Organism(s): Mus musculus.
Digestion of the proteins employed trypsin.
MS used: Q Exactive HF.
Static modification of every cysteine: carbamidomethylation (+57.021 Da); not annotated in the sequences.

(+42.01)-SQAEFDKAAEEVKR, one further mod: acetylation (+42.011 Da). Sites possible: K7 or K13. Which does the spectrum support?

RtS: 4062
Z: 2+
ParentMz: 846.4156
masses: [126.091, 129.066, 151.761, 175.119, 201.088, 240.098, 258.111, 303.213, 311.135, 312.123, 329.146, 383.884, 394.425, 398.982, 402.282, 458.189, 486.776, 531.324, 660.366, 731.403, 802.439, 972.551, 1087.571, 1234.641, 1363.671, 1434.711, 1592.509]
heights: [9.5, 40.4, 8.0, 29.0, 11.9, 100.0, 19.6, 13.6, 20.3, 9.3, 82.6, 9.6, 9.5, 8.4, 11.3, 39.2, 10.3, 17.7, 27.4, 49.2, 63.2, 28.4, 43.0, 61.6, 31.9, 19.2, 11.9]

The assignment to K7 agrees with y5 at 660.366, y6 at 731.403 and y7 at 802.439, while the assignment to K13 does not. Assigned site K7: (+42.01)-SQAEFDK(+42.01)AAEEVKR.

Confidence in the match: very strong
Ion assignments: {"y1": 175.119, "y2": 303.213, "y3": 402.282, "y4": 531.324, "y5": 660.366, "y6": 731.403, "y7": 802.439, "y8": 972.551, "y8²⁺": 486.776, "y9": 1087.571, "y10": 1234.641, "y11": 1363.671, "y12": 1434.711, "b2": 258.111, "b3": 329.146, "b4": 458.189, "b2-H2O": 240.098, "b3-H2O": 311.135, "AE internal": 201.088, "immonium K(ac)-NH3": 126.091}